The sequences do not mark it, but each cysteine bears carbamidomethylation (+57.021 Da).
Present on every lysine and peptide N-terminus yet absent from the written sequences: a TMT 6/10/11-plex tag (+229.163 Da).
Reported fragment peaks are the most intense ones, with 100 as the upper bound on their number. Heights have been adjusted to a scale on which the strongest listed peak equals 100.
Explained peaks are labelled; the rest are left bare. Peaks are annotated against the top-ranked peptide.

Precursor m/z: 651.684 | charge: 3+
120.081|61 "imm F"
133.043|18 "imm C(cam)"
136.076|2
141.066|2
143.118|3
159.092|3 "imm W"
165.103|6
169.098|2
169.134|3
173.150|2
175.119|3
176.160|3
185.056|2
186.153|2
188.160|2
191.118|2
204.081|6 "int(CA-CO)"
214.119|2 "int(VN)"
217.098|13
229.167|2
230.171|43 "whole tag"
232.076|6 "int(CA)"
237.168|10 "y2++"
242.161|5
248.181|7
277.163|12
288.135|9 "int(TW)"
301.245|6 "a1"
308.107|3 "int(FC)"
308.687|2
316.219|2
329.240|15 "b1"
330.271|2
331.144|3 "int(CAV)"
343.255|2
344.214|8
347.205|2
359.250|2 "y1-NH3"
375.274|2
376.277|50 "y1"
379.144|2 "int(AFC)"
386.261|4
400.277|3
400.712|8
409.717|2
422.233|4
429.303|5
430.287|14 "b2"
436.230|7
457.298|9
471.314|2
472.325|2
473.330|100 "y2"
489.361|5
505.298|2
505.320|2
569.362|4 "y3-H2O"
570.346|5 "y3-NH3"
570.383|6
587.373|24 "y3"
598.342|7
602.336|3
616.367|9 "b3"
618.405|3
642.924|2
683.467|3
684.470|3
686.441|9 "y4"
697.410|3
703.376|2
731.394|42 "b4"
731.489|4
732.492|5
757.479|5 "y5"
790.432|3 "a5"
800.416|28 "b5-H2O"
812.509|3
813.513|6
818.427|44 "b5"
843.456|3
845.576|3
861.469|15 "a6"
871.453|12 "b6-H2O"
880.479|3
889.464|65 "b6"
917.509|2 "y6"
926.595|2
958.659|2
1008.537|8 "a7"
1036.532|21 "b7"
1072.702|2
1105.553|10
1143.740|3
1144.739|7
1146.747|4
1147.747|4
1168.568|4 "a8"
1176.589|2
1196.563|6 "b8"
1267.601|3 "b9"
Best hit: VTWDSAFCAVNPK
Conf.: very strong, 99%
Theoretical neutral mass: 1952.0232 Da | Bonds covered: 12 of 12 | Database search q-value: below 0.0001 | Protein: Coronin-6 (Coro6, Q920M5) | Species: Mus musculus | Neutral mass: 1952.030 Da | Residues the ladder does not order: none

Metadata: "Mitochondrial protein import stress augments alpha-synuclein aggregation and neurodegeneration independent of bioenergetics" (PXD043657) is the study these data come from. The sample material stems from Mus musculus. Sample details: material: spinal cord, Triton X-100 insoluble fraction; extract: 0.5% Triton X-100 insoluble fraction. Proteins were proteolysed with trypsin. What were the spectra measured on? Orbitrap Fusion Lumos.